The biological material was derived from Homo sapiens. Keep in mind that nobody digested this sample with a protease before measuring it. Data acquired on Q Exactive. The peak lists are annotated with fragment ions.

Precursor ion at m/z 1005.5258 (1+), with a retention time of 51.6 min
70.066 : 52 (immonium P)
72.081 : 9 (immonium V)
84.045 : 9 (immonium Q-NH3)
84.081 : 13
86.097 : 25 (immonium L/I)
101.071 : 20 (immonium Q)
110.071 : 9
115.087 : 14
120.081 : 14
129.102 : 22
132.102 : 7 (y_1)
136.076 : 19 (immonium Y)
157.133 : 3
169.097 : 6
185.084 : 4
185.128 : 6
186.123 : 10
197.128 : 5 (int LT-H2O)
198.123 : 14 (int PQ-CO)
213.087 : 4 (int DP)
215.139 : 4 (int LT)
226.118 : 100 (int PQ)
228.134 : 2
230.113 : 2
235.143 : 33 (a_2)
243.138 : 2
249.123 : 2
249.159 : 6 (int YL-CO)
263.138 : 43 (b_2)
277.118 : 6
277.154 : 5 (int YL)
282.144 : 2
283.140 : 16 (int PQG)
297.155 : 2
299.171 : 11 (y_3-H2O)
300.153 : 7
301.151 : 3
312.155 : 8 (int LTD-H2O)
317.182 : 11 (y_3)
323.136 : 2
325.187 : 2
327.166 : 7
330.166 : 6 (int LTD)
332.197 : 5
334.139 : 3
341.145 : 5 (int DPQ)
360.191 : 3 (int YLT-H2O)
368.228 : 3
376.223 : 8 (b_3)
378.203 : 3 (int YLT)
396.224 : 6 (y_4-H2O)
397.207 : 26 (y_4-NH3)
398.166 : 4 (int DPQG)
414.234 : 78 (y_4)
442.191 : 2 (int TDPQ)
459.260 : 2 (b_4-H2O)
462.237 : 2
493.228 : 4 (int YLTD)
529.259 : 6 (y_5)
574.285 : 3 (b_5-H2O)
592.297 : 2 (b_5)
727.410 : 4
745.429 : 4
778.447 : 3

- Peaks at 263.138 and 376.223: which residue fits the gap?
  A difference of 113.085 is observed; it matches leucine or isoleucine (L/I), residue mass 113.084.

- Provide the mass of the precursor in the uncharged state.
  1004.519 Da = 1 × (m/z − 1.00728).

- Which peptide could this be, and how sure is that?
  VYLTDPQGL [99%]

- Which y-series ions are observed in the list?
  y1, y3, y4 and y5.

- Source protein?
  L-fucose kinase (FCSK, Q8N0W3), residues 188 to 196.

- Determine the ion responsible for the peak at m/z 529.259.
  The m/z 529.259 peak is y_5, meaning the last 5 residues (DPQGL), charge 1+.